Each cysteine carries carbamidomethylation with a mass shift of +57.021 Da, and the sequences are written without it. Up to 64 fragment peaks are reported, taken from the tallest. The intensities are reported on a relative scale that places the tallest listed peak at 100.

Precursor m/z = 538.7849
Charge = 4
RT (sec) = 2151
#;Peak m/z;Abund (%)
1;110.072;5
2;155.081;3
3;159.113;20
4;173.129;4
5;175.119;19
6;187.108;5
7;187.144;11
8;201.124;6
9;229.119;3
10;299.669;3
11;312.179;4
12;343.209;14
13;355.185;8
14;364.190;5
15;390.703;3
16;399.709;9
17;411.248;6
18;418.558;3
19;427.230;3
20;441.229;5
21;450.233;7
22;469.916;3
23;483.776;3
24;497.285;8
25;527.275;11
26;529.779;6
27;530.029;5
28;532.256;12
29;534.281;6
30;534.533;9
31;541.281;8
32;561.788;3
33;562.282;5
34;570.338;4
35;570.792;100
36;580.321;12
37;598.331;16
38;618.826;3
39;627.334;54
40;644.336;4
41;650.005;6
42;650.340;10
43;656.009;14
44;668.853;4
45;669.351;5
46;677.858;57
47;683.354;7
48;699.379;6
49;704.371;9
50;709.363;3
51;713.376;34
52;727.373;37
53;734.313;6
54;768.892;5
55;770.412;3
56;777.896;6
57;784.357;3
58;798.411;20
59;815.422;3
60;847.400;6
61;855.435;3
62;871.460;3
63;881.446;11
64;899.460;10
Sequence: SVRPGTEATISIREDEVHR
Est. probability: 99%
Alternatives: none close
Modifications: none
Molecular formula: C89H150N30O32
Calculated mass: 2151.1032 Da
Explained intensity: 88%
Neutral mass: 2151.110 Da
Annotated peaks:
- y1, 175.119
- y2, 312.179
- y3, 411.248
- y6, 784.357
- y8++, 527.275
- y9++, 570.792
- y10++, 627.334
- y10+++, 418.558
- y11++, 677.858
- y12++, 713.376
- y13++, 777.896
- y17+++, 656.009
- b2, 187.108
- b3, 343.209
- b5, 497.285
- b6, 598.331
- b6++, 299.669
- b7, 727.373
- b7++, 364.190
- b8, 798.411
- b8++, 399.709
- b9, 899.460
- b9++, 450.233
- y9-H2O++, 561.788
- y9-NH3++, 562.282
- y10-NH3++, 618.826
- y11-H2O++, 668.853
- y11-NH3++, 669.351
- y12-H2O++, 704.371
- y13-H2O++, 768.892
- b6-H2O, 580.321
- b7-H2O, 709.363
- b7-H2O++, 355.185
- b8-H2O++, 390.703
- b9-H2O, 881.446
- b9-H2O++, 441.229
- b11-H2O++, 541.281
- a2, 159.113
- a6, 570.338
- a7, 699.379
- a8, 770.412
- a9, 871.460
- prec-H2O++++, 534.281
- prec-NH3++++, 534.533
- PG internal, 155.081
- IS-CO internal, 173.129
- IS internal, 201.124
- EV internal, 229.119
- Imm-H, 110.072

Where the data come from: The origin of the sample is Homo sapiens. Fragmentation used: HCD.